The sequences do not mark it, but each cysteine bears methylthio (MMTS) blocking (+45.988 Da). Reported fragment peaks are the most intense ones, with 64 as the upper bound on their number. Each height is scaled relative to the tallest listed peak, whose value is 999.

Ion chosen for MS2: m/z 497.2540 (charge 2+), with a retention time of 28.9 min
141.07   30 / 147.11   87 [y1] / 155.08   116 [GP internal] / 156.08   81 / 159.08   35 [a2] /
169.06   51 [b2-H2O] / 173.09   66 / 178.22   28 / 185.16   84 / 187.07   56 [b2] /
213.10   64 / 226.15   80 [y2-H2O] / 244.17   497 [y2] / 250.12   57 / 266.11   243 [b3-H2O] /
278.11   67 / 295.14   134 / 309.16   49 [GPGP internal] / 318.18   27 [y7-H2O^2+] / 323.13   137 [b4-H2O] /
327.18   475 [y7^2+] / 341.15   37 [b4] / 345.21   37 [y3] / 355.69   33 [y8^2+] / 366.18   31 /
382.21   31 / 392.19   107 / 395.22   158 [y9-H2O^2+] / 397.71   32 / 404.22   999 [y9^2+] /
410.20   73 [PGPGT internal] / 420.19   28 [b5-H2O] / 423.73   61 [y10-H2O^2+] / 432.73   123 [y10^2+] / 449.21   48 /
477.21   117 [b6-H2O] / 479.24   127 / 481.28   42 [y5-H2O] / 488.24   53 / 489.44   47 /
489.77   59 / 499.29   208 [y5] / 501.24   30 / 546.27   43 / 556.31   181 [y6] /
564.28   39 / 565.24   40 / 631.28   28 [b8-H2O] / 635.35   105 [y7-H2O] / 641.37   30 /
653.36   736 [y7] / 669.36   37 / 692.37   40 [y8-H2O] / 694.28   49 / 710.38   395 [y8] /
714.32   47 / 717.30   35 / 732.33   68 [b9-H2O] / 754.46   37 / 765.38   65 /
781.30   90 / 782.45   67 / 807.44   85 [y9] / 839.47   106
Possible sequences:
  EGPGPGPGTPK 0.99
Modified residues: none
Chemical formula: C43H68N12O15
Calculated monoisotopic mass: 992.4927 Da
Share of listed intensity explained: 74%
Bond coverage: 9 of 10
Source protein: Histone-lysine N-methyltransferase 2B (Kmt2b, O08550)
Organism: Mus musculus
Measured neutral mass: 992.493 Da
Order taken from the database: P7-G8

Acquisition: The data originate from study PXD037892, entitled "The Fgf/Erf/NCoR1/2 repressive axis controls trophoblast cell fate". Organism(s): Mus musculus. The sample: strain: TSGFP trophoblast stem cell line; material: trophoblast stem cells; genotype: Tbl1x-3xFlag overexpression; treatment: PD0325901; dose: 3 µM; extract: anti-FLAG co-immunoprecipitation of nuclear extract, on-bead digest; method: Orbitrap Fusion Lumos. enzyme=trypsin. The data were collected using HCD fragmentation.